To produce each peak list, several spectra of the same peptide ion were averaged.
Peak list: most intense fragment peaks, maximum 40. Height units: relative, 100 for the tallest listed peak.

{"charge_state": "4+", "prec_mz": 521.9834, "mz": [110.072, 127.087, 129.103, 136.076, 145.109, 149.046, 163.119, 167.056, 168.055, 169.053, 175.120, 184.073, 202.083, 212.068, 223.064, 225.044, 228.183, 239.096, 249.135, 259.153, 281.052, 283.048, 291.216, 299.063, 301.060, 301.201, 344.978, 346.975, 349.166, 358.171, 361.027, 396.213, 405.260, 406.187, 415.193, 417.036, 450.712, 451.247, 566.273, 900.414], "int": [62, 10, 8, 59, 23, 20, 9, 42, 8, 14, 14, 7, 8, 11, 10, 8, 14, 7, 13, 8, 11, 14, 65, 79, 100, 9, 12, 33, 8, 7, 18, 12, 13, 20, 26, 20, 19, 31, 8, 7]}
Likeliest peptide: [iTRAQ4plex]-NHTMSNAYNNNNDC[Carbamidomethyl]K[iTRAQ4plex], 0.99
Chemical formula: C77[13C]6H129N27[15N]2O30S2
Intensity explained: 42%
Bond coverage: 9 of 14
What each peak is:
mz,ion
110.072,Imm-H
136.076,Imm-Y
145.109,whole tag
249.135,b3++
259.153,b1
291.216,y1
349.166,b5-H2O++
358.171,b5++
396.213,b2
406.187,b6-H2O++
415.193,b6++
450.712,b7++
451.247,y2
566.273,y3
900.414,b7

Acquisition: Source species: Plasmodium falciparum. The data were collected using HCD fragmentation.